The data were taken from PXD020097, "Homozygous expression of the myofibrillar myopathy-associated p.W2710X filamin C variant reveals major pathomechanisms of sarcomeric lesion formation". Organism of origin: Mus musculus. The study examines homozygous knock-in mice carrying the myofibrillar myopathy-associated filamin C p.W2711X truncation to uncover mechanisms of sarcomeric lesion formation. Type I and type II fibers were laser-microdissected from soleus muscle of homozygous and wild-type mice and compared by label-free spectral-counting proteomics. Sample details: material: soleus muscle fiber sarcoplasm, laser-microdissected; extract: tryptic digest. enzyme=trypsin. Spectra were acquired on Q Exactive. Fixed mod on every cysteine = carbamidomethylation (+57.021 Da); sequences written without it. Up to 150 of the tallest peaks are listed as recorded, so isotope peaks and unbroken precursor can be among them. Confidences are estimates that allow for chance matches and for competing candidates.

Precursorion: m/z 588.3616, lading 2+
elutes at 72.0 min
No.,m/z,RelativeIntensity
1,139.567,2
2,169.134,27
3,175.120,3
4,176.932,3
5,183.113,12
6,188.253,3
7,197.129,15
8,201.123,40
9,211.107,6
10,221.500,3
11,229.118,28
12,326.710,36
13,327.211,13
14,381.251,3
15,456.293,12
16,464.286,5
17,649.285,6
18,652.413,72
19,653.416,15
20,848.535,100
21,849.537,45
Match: EVVPVPVALPR
Confidence in the match: 99%
PTMs: none; Calculated monoisotopic mass: 1174.7074 Da; Bond coverage: 5 of 10; Order taken from the database: E1-V2, P4-V5, P6-V7, A8-P10
Fragment assignments: 169.134 [VP-CO internal], 175.120 [y1], 197.129 [VP internal], 201.123 [a2], 211.107 [b2-H2O], 229.118 [b2], 326.710 [y6++], 327.211 [y6++ 13C], 381.251 [PVAL internal], 456.293 [y4], 464.286 [PVPVA internal], 652.413 [y6], 653.416 [y6 13C], 848.535 [y8], 849.537 [y8 13C]